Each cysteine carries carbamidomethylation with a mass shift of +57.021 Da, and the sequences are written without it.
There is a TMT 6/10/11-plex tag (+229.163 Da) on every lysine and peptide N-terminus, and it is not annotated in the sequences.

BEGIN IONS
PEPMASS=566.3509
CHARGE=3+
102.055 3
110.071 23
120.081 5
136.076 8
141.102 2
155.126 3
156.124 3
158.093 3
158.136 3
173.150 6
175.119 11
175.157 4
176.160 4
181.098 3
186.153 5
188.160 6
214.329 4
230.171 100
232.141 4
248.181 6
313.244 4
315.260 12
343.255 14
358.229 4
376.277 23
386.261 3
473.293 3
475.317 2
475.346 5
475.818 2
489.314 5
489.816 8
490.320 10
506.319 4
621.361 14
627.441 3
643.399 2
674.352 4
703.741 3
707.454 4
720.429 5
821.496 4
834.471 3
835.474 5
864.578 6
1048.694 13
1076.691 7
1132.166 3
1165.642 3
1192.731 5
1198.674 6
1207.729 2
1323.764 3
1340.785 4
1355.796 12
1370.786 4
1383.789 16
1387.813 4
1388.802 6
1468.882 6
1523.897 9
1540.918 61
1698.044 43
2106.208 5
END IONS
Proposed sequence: IYKNVMNK, confident, 99%
Mods: only the fixed ones; Elemental formula: C69[13C]12H136N15[15N]3O18S; Intensity explained: 39%; Backbone bonds with an ion: 7 of 7; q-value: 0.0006; From protein: Fatty acid CoA ligase Acsl3 (ACSL3, O95573); Protein positions: 390-397; Organism: Homo sapiens
Annotation: [(230.171, "cleaved tag"), (376.277, "y1"), (343.255, "b1"), (621.361, "y3"), (1048.694, "a5"), (315.260, "a1"), (490.320, "y2"), (136.076, "Y immonium"), (1076.691, "b5"), (720.429, "y4"), (489.314, "b4(2+)"), (506.319, "b2"), (473.293, "y2-NH3"), (834.471, "y5"), (1207.729, "b6")]

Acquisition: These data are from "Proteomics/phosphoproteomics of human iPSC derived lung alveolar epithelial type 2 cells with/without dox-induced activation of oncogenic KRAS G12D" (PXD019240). Sampled organism(s): Homo sapiens. Sample details: strain: iPSC line with NKX2-1 GFP and SFTPC tdTomato reporters; material: iPSC-derived alveolar epithelial type 2 cells; genotype: doxycycline-inducible KRAS G12D in AAVS1; extract: whole proteome; tmt mix: doxycycline vs vehicle. Digestion: trypsin. Mass spectrometer: Q Exactive HF-X. Charge deconvolution was applied to those fragments whose charge was readable.